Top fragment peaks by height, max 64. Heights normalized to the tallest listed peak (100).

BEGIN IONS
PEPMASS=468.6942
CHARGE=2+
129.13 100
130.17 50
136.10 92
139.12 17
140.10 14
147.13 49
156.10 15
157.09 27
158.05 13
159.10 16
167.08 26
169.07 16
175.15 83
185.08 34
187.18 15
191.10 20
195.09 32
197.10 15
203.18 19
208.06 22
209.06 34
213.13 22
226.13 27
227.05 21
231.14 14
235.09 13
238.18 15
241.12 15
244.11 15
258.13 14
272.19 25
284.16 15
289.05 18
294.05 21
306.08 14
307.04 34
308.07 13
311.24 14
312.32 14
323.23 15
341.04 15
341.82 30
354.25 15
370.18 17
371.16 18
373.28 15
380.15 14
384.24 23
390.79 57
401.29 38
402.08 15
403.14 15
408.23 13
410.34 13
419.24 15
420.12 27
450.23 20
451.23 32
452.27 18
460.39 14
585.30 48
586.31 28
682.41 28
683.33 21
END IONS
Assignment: GVPDS(ph)PER
Conf.: almost certain, 98%
Modified residues: phosphorylation on S5 | Elemental formula: C35H58N11O17P | Calculated mass: 935.3750 Da | Matched intensity: 28% | From protein: Glutamate decarboxylase 1 (Gad1, P48318) | Species: Mus musculus
Fragment annotation:
129.13  a2
139.12  b2-18
157.09  b2
175.15  y1
226.13  a3
384.24  y3-17
390.79  y6(2+)
401.29  y3
585.30  y5-98
682.41  y6-98

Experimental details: Sample organism: Mus musculus. MS used: Orbitrap Fusion Lumos. The fragment scans are low resolution (about ±0.5 m/z).